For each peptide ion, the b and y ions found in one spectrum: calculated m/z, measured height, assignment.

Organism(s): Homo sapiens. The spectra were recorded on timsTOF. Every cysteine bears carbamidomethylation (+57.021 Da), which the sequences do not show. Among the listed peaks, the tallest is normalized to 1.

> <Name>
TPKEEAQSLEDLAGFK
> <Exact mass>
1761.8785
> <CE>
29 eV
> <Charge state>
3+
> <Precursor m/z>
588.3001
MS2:
436.211 <0.861> = b8²⁺
456.245 <0.696> = b4
535.324 <0.765> = y5
557.275 <0.713> = b10²⁺
585.288 <0.478> = b5
650.351 <0.365> = y6
656.325 <0.574> = b6
779.393 <0.792> = y7
892.477 <1.000> = y8
979.509 <0.078> = y9
$$$$

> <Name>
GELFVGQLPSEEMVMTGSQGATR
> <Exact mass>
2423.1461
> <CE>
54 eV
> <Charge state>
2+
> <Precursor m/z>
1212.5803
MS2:
300.155 <0.095> = b3
347.204 <0.663> = y3
404.225 <0.979> = y4
447.224 <0.705> = b4
532.284 <0.211> = y5
546.292 <0.558> = b5
603.314 <0.516> = b6
676.337 <0.495> = y7
731.372 <0.821> = b7
777.385 <0.979> = y8
844.456 <0.905> = b8
908.425 <1.000> = y9
1007.494 <0.516> = y10
1157.584 <0.326> = b11
1267.577 <0.621> = y12
1483.652 <0.242> = y14
1580.704 <0.421> = y15
1693.788 <0.095> = y16
$$$$

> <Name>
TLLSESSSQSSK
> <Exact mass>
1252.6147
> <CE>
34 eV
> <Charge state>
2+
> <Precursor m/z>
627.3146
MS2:
415.255 <0.165> = b4
536.267 <0.192> = y5
544.298 <0.188> = b5
623.299 <0.165> = y6
710.332 <1.000> = y7
839.374 <0.301> = y8
926.406 <0.267> = y9
1039.490 <0.109> = y10
$$$$

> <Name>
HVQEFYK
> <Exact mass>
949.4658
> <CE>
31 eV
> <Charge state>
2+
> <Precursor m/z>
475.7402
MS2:
310.176 <1.000> = y2
457.245 <0.439> = y3
494.236 <0.390> = b4
586.287 <0.463> = y4
641.304 <0.451> = b5
714.346 <0.408> = y5
804.367 <0.378> = b6
$$$$

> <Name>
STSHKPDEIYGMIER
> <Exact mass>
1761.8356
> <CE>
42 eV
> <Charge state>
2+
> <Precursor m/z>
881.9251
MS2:
413.178 <0.328> = b4
541.273 <1.000> = b5
605.308 <0.588> = y5
882.395 <0.802> = b8
995.479 <0.458> = b9
1010.498 <0.756> = y8
1158.543 <0.290> = b10
1222.577 <0.374> = y10
$$$$

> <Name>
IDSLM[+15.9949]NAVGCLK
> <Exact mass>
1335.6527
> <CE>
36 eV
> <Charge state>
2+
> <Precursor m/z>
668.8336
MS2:
260.197 <0.543> = y2
429.234 <0.503> = b4
477.249 <0.662> = y4
576.317 <0.490> = y5
761.350 <1.000> = b7
908.433 <0.404> = y8
1108.549 <0.292> = y10
$$$$

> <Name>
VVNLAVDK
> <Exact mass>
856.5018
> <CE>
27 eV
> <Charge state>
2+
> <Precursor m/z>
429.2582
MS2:
262.140 <1.000> = y2
361.208 <0.295> = y3
426.271 <0.135> = b4
432.245 <0.262> = y4
497.308 <0.194> = b5
545.329 <0.338> = y5
659.372 <0.734> = y6
758.441 <0.312> = y7
$$$$

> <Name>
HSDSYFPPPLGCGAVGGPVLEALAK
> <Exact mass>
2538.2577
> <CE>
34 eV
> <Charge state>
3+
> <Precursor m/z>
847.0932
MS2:
527.319 <0.635> = y11²⁺
531.314 <0.496> = y5
590.221 <0.339> = b5
599.780 <0.557> = b11²⁺
671.363 <0.722> = y14²⁺
737.289 <0.922> = b6
743.825 <0.792> = b14²⁺
793.359 <1.000> = b15²⁺
821.870 <0.409> = b16²⁺
834.342 <0.365> = b7
840.519 <0.957> = y8
850.380 <0.365> = b17²⁺
853.469 <0.330> = y18²⁺
897.540 <0.174> = y9
901.995 <0.591> = y19²⁺
931.394 <0.391> = b8
948.441 <0.600> = b19²⁺
954.562 <0.530> = y10
1053.630 <0.496> = y11
1124.667 <0.365> = y12
1141.531 <0.209> = b10
$$$$

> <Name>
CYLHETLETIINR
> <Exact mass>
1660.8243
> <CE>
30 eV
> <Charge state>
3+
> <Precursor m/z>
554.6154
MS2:
352.147 <0.992> = b5²⁺
402.246 <0.563> = y3
402.671 <0.655> = b6²⁺
437.185 <0.538> = b3
480.280 <0.546> = y8²⁺
515.330 <1.000> = y4
523.734 <0.924> = b8²⁺
574.244 <0.479> = b4
616.378 <0.555> = y5
703.287 <0.378> = b5
745.420 <0.739> = y6
804.334 <0.302> = b6
858.504 <0.597> = y7
917.419 <0.605> = b7
1147.509 <0.462> = b9
$$$$

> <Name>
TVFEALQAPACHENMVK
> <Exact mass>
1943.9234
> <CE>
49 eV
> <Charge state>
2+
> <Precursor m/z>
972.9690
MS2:
348.192 <0.591> = b3
477.234 <1.000> = b4
548.271 <0.491> = b5
661.356 <0.336> = b6
757.366 <0.609> = y6
789.414 <0.591> = b7
860.451 <0.509> = b8
957.504 <0.409> = b9
988.434 <0.091> = y8
1085.487 <0.664> = y9
1156.524 <0.482> = y10
1284.582 <0.164> = y11
1597.746 <0.873> = y14
$$$$

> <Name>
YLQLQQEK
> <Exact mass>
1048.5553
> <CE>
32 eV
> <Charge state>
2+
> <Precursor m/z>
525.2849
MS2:
276.155 <0.365> = y2
404.214 <0.206> = y3
405.213 <0.468> = b3
518.297 <1.000> = b4
532.273 <0.484> = y4
645.357 <0.468> = y5
646.356 <0.707> = b5
773.415 <0.937> = y6
774.414 <0.556> = b6
886.499 <0.317> = y7
$$$$

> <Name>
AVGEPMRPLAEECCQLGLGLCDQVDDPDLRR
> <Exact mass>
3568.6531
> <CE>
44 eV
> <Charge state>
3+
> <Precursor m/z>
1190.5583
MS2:
444.304 <1.000> = y3
557.286 <0.566> = y9²⁺
656.384 <0.764> = y5
741.371 <0.104> = b7
771.411 <0.745> = y6
1065.507 <0.585> = y18²⁺
1151.588 <0.396> = b11
1280.630 <0.085> = b12
1563.685 <0.698> = b28²⁺
$$$$

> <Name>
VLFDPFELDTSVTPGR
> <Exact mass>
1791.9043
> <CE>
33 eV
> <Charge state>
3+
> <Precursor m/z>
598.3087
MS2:
430.241 <1.000> = y4
473.254 <0.226> = y9²⁺
529.309 <0.165> = y5
572.308 <0.579> = b5
616.341 <0.436> = y6
717.389 <0.384> = y7
832.416 <0.346> = y8
945.500 <0.519> = y9
1561.778 <0.068> = b14
$$$$